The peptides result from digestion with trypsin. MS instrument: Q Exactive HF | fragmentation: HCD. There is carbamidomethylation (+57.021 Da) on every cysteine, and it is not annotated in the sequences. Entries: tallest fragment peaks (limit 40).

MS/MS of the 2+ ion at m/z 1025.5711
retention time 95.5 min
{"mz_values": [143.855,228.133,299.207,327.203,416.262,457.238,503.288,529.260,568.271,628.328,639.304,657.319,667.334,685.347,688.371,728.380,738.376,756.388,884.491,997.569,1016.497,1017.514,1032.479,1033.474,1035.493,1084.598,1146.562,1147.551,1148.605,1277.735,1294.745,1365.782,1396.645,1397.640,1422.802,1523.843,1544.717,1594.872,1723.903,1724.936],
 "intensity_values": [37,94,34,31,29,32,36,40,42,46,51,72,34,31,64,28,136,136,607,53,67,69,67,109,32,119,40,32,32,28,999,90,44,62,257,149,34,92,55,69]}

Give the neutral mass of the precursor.
2049.128 Da; that is (m/z − 1.00728) times 2.

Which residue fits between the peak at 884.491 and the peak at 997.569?
A gap of 113.078 fits leucine or isoleucine (L/I), residue mass 113.084.

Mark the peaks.
503.288 -> y5; 688.371 -> y7; 884.491 -> y9; 997.569 -> y10; 1084.598 -> y11; 1294.745 -> y13; 1365.782 -> y14; 1422.802 -> y15; 1523.843 -> y16; 1594.872 -> y17; 1723.903 -> y18; 228.133 -> b3; 327.203 -> b4; 628.328 -> b7; 685.347 -> b8; 756.388 -> b9; 1277.735 -> y13-NH3; 667.334 -> b8-H2O; 738.376 -> b9-H2O; 299.207 -> a4

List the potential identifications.
1. GVAVEATGAPISIPVGQGTLGR [99%]

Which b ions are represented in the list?
b3, b4, b7, b8 and b9.